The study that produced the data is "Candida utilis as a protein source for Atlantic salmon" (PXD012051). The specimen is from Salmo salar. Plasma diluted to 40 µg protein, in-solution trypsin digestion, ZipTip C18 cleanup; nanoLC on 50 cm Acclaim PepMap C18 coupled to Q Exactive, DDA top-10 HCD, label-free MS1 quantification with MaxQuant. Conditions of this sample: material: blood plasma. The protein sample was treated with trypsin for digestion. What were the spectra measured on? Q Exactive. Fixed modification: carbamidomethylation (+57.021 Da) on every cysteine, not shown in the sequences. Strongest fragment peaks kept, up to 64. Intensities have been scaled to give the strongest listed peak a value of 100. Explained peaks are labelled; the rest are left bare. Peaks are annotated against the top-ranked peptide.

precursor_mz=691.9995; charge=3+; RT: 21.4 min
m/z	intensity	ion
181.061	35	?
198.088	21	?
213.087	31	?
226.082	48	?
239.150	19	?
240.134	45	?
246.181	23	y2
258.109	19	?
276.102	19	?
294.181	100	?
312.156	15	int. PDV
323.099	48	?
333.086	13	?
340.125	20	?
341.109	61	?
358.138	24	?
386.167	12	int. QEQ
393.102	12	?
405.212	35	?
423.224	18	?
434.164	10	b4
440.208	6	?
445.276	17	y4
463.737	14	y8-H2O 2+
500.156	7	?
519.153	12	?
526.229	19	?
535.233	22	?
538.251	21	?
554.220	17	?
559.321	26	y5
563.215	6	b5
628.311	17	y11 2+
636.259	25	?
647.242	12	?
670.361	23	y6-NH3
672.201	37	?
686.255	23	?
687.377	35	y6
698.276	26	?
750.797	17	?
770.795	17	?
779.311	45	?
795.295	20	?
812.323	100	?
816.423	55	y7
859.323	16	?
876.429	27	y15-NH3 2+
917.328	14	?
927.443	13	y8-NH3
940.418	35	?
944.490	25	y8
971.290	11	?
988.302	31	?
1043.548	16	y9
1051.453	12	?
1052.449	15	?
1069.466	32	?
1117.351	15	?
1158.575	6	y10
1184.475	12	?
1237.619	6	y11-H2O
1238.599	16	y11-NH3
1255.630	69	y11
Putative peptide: ASM[Oxidation]QEQKPDVQEQNAQVK
Estimated confidence: 0.99
Mods: oxidation on M3
Chemical formula: C84H140N26O33S
Monoisotopic mass: 2072.9797 Da
Explained intensity: 27%
Bond coverage: 11 of 17
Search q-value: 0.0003
Protein: Apolipoprotein B-100 (LOC106571178, A0A1S3M854)
Position in protein: 573-590
Observed mass: 2072.977 Da
Order taken from the database: A1-Q4, Q6-K7, A15-Q16, V17-K18